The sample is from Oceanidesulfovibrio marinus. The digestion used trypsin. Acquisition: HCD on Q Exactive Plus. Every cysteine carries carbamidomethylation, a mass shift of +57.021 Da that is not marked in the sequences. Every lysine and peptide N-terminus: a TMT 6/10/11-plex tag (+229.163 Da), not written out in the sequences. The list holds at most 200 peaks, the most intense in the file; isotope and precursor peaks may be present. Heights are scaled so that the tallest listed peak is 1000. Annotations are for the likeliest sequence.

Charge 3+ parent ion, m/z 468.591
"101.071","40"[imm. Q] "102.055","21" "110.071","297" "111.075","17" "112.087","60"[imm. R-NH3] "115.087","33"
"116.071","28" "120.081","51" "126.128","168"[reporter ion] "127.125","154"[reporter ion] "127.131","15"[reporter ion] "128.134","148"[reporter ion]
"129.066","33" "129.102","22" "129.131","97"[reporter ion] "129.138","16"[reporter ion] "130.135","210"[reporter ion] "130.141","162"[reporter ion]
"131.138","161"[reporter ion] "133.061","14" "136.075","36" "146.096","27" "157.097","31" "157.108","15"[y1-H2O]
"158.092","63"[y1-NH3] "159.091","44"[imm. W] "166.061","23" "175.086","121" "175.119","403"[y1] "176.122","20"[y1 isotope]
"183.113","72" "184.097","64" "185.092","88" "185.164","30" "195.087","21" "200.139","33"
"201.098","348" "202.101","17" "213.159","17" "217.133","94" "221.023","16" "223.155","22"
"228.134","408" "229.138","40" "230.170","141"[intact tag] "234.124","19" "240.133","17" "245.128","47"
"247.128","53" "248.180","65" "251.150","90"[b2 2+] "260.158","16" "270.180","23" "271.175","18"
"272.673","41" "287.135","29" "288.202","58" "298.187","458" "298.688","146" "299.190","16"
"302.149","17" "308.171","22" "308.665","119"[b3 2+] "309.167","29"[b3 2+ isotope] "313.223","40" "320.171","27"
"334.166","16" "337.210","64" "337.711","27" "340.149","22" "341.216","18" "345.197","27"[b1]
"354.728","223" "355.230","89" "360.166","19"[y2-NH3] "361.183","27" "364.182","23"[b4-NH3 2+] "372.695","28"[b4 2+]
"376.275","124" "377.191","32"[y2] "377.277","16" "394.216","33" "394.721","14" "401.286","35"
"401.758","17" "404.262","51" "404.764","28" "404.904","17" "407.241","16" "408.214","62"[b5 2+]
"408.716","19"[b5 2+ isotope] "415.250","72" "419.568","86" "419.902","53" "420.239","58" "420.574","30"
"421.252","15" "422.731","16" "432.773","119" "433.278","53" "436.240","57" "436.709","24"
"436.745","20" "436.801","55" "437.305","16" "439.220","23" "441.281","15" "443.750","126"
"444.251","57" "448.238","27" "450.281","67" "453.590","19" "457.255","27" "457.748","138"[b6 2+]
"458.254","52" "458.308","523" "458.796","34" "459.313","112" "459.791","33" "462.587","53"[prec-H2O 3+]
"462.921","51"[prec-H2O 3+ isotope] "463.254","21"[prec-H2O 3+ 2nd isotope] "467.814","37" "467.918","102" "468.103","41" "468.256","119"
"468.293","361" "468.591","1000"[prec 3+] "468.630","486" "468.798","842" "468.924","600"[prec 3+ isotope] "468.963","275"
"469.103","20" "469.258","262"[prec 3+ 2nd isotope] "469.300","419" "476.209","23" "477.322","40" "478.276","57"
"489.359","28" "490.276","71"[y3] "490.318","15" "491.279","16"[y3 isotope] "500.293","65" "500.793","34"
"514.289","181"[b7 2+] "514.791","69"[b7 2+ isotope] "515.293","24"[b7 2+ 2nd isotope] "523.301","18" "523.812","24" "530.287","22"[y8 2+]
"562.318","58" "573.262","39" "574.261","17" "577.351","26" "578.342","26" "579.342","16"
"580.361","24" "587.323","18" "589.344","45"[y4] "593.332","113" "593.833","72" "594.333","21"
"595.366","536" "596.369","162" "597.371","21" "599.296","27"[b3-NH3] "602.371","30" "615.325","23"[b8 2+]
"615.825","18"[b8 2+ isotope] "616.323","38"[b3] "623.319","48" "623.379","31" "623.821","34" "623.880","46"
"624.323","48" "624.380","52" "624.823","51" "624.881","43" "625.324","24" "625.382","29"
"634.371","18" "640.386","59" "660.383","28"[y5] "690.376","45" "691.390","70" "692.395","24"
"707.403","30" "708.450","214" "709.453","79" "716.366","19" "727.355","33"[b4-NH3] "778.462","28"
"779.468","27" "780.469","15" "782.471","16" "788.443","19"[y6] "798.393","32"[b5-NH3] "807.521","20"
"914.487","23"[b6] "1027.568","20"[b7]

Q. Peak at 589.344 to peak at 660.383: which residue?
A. Gap 71.039: alanine (A), residue mass 71.037.

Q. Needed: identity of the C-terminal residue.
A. Arginine, written R.

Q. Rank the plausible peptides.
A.
* DRDQAVLW[Oxidation]R 0.90

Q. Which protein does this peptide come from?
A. Iron-sulfur cluster carrier protein (DQK91_06910, A0A6P1ZIJ5), residues 117 to 125.